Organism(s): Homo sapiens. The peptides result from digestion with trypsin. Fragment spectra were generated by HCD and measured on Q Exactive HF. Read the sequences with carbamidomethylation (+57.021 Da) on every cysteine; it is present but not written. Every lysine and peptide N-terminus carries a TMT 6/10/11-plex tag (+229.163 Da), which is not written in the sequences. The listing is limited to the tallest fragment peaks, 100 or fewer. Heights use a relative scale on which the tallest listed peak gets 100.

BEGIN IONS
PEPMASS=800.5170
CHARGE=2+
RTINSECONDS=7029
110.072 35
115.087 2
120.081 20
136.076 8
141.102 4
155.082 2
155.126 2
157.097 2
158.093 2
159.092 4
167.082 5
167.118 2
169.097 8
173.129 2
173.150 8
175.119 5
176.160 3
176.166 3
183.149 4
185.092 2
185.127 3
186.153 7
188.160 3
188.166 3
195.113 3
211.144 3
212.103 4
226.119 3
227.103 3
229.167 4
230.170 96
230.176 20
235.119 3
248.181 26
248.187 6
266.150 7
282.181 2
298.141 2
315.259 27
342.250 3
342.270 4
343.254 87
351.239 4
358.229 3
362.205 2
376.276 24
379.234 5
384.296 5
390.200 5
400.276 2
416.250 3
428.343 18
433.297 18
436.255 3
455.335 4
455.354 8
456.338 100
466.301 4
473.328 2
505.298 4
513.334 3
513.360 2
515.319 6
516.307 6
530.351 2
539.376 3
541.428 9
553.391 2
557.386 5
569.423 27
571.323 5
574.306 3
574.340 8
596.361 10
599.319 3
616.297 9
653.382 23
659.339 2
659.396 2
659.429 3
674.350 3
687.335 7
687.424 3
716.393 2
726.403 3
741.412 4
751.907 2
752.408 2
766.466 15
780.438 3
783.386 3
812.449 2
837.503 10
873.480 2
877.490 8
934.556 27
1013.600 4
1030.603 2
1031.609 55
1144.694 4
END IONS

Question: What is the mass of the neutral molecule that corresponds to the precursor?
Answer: 1599.019 Da, which is the difference m/z − 1.00728 multiplied by 2.

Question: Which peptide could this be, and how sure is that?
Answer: LIIPPALGYGK, 99%

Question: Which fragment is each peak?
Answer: {"136.076": "immonium Y", "141.102": "internal PA-28", "167.118": "internal PP-28", "169.097": "internal PA", "183.149": "internal IP-28", "185.127": "internal AL", "195.113": "internal PP", "211.144": "internal IP", "230.170": "tag ion", "266.150": "internal PPA", "282.181": "internal PAL", "315.259": "a1", "343.254": "b1", "376.276": "y1", "379.234": "internal IPPA", "428.343": "a2", "433.297": "y2", "436.255": "internal PPALG", "456.338": "b2", "516.307": "y8^2+", "541.428": "a3", "569.423": "b3", "596.361": "y3", "599.319": "internal PPALGY", "653.382": "y4", "766.466": "y5", "837.503": "y6", "934.556": "y7", "1031.609": "y8", "1144.694": "y9"}

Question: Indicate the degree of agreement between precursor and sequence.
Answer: The mass error is +1.8 ppm, as the calculated m/z is 800.5155.